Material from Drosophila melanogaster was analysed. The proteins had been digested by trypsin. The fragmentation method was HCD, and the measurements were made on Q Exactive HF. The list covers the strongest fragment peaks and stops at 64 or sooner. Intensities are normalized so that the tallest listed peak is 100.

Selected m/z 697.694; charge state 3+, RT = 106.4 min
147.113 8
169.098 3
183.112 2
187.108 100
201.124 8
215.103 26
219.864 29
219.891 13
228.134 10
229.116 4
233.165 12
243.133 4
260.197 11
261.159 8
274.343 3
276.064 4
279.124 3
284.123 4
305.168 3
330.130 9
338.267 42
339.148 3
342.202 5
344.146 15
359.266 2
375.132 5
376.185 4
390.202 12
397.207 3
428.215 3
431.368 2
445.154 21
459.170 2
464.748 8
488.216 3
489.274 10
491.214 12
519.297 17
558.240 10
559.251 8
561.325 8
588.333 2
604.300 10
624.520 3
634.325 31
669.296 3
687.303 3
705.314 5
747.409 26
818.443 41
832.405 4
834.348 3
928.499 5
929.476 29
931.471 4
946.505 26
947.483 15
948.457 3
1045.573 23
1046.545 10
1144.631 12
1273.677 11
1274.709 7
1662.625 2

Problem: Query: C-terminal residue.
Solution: K (lysine).

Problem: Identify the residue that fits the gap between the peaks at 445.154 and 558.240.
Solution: Taking the difference yields 113.086, in agreement with leucine or isoleucine (L/I), residue mass 113.084.

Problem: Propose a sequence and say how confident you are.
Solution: DVDDIFLEVVQAIDC(+57.02)VLK (confident)

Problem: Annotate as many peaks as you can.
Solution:
147.113	y1
187.108	a2
201.124	int. DI-CO
215.103	b2
228.134	int. VQ
229.116	int. DI
233.165	int. IF-CO
243.133	int. LE
260.197	y2
261.159	int. IF
276.064	int. DC(+57.02)
330.130	b3
342.202	int. LEV
344.146	int. DDI
359.266	y3
375.132	int. DC(+57.02)V
376.185	int. DIF
390.202	int. FLE
428.215	int. QAID
445.154	b4
464.748	y8-H2O++
488.216	int. IDC(+57.02)V
489.274	int. DIFL
491.214	int. DDIF
519.297	y4
558.240	b5
634.325	y5
687.303	b6-H2O
705.314	b6
747.409	y6
818.443	y7
928.499	y8-H2O
929.476	y8-NH3
946.505	y8
1045.573	y9
1144.631	y10
1273.677	y11

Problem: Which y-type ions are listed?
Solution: y1, y2, y3, y4, y5, y6, y7, y8, y9, y10 and y11.

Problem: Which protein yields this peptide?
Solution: Adenylate kinase 1 (Ak1, Q8IQG9), residues 202 to 219.

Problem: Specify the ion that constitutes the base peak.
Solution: m/z 187.108 is assigned as a2, that is, the first 2 residues (DV), charge 1+, minus CO.

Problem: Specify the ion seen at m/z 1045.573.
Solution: That peak, m/z 1045.573, is y9: the last 9 residues (VQAIDCVLK), charge 1+.